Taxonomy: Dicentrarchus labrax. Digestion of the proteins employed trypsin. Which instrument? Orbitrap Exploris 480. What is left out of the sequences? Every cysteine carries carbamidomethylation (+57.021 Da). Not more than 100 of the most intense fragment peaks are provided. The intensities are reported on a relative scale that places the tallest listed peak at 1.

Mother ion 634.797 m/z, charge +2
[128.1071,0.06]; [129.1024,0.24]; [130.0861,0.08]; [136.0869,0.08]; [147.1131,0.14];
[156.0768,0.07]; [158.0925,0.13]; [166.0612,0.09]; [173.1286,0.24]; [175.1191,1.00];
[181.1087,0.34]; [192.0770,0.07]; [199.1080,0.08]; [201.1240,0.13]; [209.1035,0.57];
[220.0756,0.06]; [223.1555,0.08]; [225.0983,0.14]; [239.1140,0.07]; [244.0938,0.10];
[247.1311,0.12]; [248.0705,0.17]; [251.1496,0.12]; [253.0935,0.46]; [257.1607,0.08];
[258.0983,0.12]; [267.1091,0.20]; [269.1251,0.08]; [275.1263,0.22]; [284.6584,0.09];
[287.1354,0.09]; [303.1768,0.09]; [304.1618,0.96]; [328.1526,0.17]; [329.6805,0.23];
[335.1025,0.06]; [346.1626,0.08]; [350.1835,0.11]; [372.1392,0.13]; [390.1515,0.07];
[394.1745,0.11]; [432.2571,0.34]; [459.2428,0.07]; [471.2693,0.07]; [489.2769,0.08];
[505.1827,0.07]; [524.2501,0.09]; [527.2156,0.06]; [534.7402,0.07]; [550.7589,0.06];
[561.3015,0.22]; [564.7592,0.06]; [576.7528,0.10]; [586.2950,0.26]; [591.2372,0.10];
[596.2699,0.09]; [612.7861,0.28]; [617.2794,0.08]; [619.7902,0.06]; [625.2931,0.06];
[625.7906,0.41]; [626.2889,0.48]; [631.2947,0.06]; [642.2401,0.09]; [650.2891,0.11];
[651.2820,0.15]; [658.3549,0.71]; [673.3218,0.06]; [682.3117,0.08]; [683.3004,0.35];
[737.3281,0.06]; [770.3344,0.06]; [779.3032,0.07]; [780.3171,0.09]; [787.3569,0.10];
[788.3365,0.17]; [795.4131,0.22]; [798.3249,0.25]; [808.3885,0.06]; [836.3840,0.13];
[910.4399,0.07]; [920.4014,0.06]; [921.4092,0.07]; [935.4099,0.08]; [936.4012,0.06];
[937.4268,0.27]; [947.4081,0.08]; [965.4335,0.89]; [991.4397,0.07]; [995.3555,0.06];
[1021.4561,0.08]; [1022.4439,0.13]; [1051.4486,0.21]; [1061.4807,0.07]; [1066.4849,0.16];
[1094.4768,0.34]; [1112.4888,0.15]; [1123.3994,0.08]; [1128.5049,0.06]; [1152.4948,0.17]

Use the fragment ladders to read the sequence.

The precursor sits at m/z 634.797 with charge 2+, so the neutral mass is 1267.579 Da.

The y ions, taken from the C-terminus, build up from water plus a proton (19.018):
y1 175.1191: +156.1013 = R
y2 304.1618: +129.0427 = perhaps E
y4 596.2699: +292.1081 = a gap consistent with E + Y
y5 683.3004: +87.0305 = S
y6 798.3249: +115.0245 = D
Subtracting the last y ion from MH+: 470.26 = a gap that this step does not resolve

Series: b; read from: N-terminus; start: a proton (1.007):
b2 201.1240: +200.1167 = a gap consistent with L/I + S, or T + V
b4 471.2693: +270.1453 = a gap consistent with N + R
b5 586.2950: +115.0257 = D
b6 673.3218: +87.0268 = S
b7 836.3840: +163.0622 = Y
b8 965.4335: +129.0495 = E
b9 1094.4768: +129.0433 = perhaps E
Delta (MH+ - H2O - last b): 156.10 = R

Combined: [200.1167 Da][270.1453 Da]DSYE[129.0433 Da]R. These steps give only the mass of each gap.

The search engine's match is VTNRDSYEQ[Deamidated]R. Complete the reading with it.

VT accounts for the 200.1167 gap (calc. 200.116).
NR accounts for the 270.1453 gap (calc. 270.144).
Q[Deamidated] accounts for the 129.0433 gap (calc. 129.043).
Calculated mass 1267.579 Da; observed 1267.579 Da.

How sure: firm, 99%
Ions assigned: 175.1191 y(1) | 304.1618 y(2) | 596.2699 y(4) | 683.3004 y(5) | 798.3249 y(6) | 534.7402 y(8)^2 | 201.1240 b(2) | 471.2693 b(4) | 586.2950 b(5) | 673.3218 b(6) | 836.3840 b(7) | 965.4335 b(8) | 1094.4768 b(9) | 158.0925 y(1)-NH3 | 287.1354 y(2)-NH3 | 780.3171 y(6)-H2O | 1051.4486 y(8)-NH3 | 1152.4948 y(9)-NH3 | 576.7528 y(9)-NH3^2 | 173.1286 a(2) | 1066.4849 a(9) | 625.7906 prec-H2O^2 | 626.2889 prec-NH3^2